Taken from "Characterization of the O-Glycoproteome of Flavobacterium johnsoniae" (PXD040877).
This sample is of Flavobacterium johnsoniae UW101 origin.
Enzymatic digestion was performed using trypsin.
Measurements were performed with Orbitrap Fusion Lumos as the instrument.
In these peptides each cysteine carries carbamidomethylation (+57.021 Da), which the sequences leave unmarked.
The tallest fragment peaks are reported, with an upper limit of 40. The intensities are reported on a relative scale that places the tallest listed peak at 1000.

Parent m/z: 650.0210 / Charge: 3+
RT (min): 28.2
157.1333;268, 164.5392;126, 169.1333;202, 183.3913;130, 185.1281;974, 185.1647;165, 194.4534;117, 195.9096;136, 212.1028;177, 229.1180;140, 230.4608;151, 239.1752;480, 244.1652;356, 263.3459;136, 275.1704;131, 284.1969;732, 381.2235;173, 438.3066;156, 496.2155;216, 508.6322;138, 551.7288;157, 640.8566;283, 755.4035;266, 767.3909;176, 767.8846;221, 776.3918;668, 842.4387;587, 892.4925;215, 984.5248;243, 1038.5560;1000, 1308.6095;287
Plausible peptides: {"LAVLPNSNTPVSSTSVHPK": "90%"}
PTMs: none; Calculated mass: 1947.0425 Da; Bond coverage: 8 of 18; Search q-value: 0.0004; Protein: T9SS type B sorting domain-containing protein (Fjoh_4934, A5FA40); Location: 177-195; Observed mass: 1947.041 Da; Cleavage: one end was not made by the enzyme; Order taken from the database: L1-A2, P5-T9, P10-V11, S13-V16, P18-K19
Annotation: y10 1038.5560, b2 185.1281, b3 284.1969, y15^2 776.3918, y8 842.4387, y2 244.1652, a2 157.1333, y7 755.4035, y15-17^2 767.8846, b9-18 892.4925, int PN 212.1028, y15-18^2 767.3909, y3 381.2235